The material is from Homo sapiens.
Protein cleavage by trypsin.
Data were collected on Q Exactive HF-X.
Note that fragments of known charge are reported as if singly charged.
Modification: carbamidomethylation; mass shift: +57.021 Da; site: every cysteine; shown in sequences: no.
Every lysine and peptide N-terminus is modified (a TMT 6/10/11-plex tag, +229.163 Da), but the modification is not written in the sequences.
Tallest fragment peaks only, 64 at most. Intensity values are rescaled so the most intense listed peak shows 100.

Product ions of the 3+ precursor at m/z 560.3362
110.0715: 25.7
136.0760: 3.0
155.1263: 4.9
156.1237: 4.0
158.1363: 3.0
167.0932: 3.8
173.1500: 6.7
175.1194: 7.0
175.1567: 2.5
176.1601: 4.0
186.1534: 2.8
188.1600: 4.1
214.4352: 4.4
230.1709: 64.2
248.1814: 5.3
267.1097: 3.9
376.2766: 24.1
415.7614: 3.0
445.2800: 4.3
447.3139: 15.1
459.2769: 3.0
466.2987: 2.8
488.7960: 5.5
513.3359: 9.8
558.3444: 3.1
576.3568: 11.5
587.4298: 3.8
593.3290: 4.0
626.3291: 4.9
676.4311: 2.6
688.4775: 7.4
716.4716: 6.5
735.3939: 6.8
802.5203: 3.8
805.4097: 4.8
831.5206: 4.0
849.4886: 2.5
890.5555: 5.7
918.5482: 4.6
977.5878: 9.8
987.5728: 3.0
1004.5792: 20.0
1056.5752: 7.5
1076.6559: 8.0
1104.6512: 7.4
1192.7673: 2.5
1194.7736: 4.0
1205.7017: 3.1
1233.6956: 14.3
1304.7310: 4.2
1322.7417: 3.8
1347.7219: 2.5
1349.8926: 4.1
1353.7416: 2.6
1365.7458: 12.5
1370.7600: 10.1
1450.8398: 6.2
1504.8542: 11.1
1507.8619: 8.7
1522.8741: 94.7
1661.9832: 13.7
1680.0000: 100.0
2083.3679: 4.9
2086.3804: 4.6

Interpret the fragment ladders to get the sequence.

The neutral mass is 1677.987 Da for the 3+ precursor at m/z 560.3362.

With water plus a proton (19.018) as the starting point, the y ladder from the C-terminus reads:
y1 376.2766: +357.2588 = K(+229.16)
y2 447.3139: +71.0373 = A
y3 576.3568: +129.0429 = E
y? 849.4886: +273.1318 = a gap (could be C(+57.02) + L/I, in either order)
The gap from the last y ion to the whole peptide (MH+) is 829.51, which corresponds to a gap that this step does not resolve

b series, reading in from the N-terminus, initial value a proton (1.007):
b1 587.4298: +586.4225 = K(+229.16) with the terminal +229.16
b2 716.4716: +129.0418 = E
b? 1004.5792: +288.1076 = a gap (could be C(+57.02) + Q, in either order)

Given the precursor mass, the b ion at 716.4716 and the y ion at 849.4886 break bonds that are 114.04 apart: N
Given the precursor mass, the b ion at 1004.5792 and the y ion at 849.4886 break bonds that are 174.07 apart: a gap consistent with S + S
Given the precursor mass, the b ion at 1004.5792 and the y ion at 576.3568 break bonds that are 99.07 apart: V

Combined: KEN[174.07]VEAK. These steps give only the mass of each gap.

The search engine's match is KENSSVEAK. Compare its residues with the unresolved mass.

- SS: calculated 174.064, observed 174.07
The whole peptide comes to 1677.987 Da, against 1677.987 measured.

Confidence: 99%
Fragment ions: 230.1709 is whole tag, 376.2766 is y1, 1004.5792 is b5, 447.3139 is y2, 576.3568 is y3, 688.4775 is a2, 716.4716 is b2, 802.5203 is a3, 587.4298 is b1, 558.3444 is y3-H2O, 415.7614 is b3++, 459.2769 is b4++, 849.4886 is y6